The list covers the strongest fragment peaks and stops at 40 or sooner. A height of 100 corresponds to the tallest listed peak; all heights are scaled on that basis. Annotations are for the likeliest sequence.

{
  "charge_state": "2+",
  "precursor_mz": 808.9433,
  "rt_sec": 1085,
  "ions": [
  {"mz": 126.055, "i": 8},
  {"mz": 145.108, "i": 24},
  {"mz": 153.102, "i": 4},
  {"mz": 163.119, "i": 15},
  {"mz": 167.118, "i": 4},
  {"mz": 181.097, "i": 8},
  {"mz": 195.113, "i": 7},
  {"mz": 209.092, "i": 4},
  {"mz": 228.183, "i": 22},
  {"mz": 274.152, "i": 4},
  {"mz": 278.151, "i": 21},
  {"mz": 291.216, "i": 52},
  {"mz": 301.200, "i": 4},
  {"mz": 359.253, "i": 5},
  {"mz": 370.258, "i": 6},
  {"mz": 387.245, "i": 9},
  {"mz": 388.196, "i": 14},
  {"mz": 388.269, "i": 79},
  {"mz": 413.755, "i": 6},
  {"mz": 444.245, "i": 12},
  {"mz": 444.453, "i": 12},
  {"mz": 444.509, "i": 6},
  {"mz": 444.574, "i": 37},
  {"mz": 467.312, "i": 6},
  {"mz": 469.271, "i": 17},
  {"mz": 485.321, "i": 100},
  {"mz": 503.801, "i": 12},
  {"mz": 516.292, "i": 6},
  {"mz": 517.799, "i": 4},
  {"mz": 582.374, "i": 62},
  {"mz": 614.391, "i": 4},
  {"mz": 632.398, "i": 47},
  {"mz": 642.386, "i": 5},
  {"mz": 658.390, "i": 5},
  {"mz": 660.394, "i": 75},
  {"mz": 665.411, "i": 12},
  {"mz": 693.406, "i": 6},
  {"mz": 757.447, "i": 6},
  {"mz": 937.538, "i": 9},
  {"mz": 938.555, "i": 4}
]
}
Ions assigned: y1 +K[+144.1021] = 291.216, y2 +P = 388.269, y3 +P = 485.321, y4 +P = 582.374, b1 +[+144.1021]-E = 274.152, b3 +GG = 388.196, b4 +K[+144.1021] = 660.394, b5 +P = 757.447, y2-H2O = 370.258, y3-H2O = 467.312, y5-H3PO4 = 665.411, b4-H2O = 642.386, b7-H3PO4 = 937.538, b7-H3PO4++ = 469.271, b8-H3PO4++ = 517.799, a4 = 632.398, int. PP-CO = 167.118, int. PP = 195.113, int. GGK[+144.1021] = 387.245, whole tag = 145.108, b7-H3PO4 iso1 = 938.555
Peptide candidates:
1. [+144.1021]-EGGK[+144.1021]PPT[+79.9663]PPPK[+144.1021] - very strong
Modifications: an iTRAQ 4-plex tag on the N-terminus, an iTRAQ 4-plex tag on K4, phosphorylation on T7 and an iTRAQ 4-plex tag on K11; Molecular formula: C62[13C]9H118N16[15N]3O21P; Matched intensity: 74%; Source protein: Pleckstrin homology domain-containing family O member 2 (PLEKHO2, Q8TD55); Residues: 305-315; Precursor neutral mass: 1615.872 Da; Order not fixed by the main ion series: P6-T7

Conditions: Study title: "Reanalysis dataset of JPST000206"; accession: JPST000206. This one is from Homo sapiens. The sample was digested using trypsin. The mass spectrometer used for acquisition was LTQ Orbitrap Velos.